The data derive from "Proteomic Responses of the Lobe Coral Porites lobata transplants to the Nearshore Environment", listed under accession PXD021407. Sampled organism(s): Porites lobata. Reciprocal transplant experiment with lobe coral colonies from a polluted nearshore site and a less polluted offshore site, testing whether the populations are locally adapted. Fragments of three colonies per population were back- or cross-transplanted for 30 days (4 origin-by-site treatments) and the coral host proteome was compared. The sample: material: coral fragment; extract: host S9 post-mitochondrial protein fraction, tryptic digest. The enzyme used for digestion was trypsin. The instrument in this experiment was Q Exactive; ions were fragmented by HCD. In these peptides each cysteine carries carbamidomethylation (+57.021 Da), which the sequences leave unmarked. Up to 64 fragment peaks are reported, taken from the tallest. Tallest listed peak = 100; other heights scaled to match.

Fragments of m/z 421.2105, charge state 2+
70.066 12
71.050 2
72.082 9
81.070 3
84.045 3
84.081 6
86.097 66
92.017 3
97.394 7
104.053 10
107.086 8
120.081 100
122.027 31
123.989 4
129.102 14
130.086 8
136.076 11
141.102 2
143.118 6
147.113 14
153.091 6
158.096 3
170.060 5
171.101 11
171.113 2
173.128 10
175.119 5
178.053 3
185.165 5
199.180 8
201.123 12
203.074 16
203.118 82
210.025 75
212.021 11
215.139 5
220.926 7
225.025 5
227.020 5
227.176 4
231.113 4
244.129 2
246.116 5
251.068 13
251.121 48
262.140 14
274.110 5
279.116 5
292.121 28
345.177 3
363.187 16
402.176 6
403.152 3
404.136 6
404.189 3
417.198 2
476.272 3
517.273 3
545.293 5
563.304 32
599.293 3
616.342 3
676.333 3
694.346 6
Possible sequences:
1. FMSLTDK (prob. 99%)
Mods: none
Theoretical neutral mass: 840.4051 Da
Mass error: +1.6 ppm
Matched intensity: 47%
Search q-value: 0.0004
From protein: Histidine kinase/HSP90-like ATPase domain-containing protein (PLOB_00026159, A0ABN8NRC1)
Species: Porites lobata
Order not shown by the fragments: none
Ion assignments:
m/z 120.081: imm F
m/z 86.097: imm L/I
m/z 251.121: a2
m/z 563.304: y5
m/z 363.187: y3
m/z 129.102: y1-H2O
m/z 147.113: y1
m/z 262.140: y2
m/z 201.123: int SL
m/z 173.128: int SL-CO
m/z 104.053: imm M
m/z 130.086: y1-NH3
m/z 694.346: y6
m/z 84.081: imm K-NH3
m/z 215.139: int LT
m/z 279.116: b2
m/z 545.293: y5-H2O
m/z 476.272: y4
m/z 676.333: y6-H2O
m/z 345.177: y3-H2O
m/z 244.129: y2-H2O
m/z 417.198: int SLTD